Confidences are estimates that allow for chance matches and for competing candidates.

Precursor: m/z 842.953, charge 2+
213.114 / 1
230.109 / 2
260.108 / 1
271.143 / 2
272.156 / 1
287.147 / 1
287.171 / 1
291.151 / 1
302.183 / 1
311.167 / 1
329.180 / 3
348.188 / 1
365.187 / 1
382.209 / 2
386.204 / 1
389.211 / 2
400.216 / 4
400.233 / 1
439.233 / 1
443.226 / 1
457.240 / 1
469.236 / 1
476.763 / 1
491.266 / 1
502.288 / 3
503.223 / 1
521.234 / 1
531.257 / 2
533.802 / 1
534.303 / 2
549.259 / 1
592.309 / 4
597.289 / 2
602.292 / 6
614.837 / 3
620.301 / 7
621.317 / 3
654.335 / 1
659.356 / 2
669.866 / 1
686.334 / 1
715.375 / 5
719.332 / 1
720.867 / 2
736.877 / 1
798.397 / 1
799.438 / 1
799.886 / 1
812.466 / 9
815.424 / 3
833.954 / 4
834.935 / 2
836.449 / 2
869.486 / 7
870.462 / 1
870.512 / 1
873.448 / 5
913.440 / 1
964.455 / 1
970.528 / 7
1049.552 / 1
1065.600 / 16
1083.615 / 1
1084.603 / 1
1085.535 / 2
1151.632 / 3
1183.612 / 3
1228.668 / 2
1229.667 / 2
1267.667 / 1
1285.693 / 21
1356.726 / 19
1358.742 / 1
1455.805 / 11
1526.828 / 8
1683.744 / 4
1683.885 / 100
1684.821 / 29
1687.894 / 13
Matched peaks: {"b3": 230.11, "b4-H2O": 311.17, "b4": 329.18, "b5-H2O": 382.21, "y3": 389.21, "b5": 400.22, "b6-H2O": 439.23, "b6": 457.24, "y10 2+": 476.76, "a7": 592.31, "b7-H2O": 602.29, "y12 2+": 614.84, "b7": 620.30, "y14-H2O 2+": 669.87, "b8-H2O": 715.38, "y8": 812.47, "precursor-H2O 2+": 833.95, "y9": 869.49, "b10": 873.45, "y11": 1065.60, "b14": 1183.61, "y12": 1228.67, "y12 isotope": 1229.67, "y13-H2O": 1267.67, "y13": 1285.69, "y14": 1356.73, "y15": 1455.81, "y16": 1526.83}
Putative IDs:
#1 ASAVAGYLT[-18.0106]GPGGVLVDR | 35%
#2 anything else | 65%
Observed mass: 1683.891 Da

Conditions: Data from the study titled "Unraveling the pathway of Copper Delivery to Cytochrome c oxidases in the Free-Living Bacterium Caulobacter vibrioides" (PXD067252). Sample species: Caulobacter vibrioides NA1000. Recorded for this sample: strain: NA1000; material: whole cells. The proteins had been digested by trypsin. MS used: timsTOF Pro.